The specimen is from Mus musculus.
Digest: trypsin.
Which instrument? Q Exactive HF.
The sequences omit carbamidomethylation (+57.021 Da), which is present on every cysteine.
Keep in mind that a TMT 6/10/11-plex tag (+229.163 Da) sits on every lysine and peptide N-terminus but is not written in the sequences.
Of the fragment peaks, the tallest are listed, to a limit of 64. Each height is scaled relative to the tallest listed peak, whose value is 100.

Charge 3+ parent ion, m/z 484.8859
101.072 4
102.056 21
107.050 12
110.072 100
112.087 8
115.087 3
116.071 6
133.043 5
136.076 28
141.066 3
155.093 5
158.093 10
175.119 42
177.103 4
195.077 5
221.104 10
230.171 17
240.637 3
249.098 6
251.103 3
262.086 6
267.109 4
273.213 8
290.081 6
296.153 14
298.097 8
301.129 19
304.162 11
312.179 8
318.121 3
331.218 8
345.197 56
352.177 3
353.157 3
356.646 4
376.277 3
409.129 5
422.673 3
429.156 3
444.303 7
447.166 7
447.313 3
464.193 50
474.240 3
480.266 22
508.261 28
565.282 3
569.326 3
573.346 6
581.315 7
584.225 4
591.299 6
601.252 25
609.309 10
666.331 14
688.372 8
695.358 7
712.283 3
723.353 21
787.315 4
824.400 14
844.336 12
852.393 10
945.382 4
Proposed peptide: DYTGGEHCER, probability 99%
Calculated monoisotopic mass: 1451.6302 Da
Mass error: +3.9 ppm
Backbone bonds with an ion: 9 of 9
From protein: Laminin subunit beta-2 (Lamb2, Q61292)
Position in protein: 899-908
Taxon: Mus musculus
Precursor neutral mass: 1451.636 Da
What each peak is:
mz,ion
102.056,imm. E
110.072,imm. H
112.087,imm. R-NH3
133.043,imm. C(cam)
136.076,imm. Y
158.093,y1-NH3
175.119,y1
230.171,tag ion
249.098,int(EH-H2O)
262.086,int(CE-CO)
267.109,int(EH)
290.081,int(CE)
298.097,int(HC)
301.129,y4++
304.162,y2
345.197,b1
356.646,y5-H2O++
422.673,y7++
447.166,y3-NH3
464.193,y3
480.266,a2
508.261,b2
581.315,a3
584.225,y4-NH3
591.299,b3-H2O
601.252,y4
609.309,b3
666.331,b4
695.358,a5
712.283,y5-H2O
723.353,b5
787.315,y6
824.400,a6
844.336,y7
852.393,b6
945.382,y8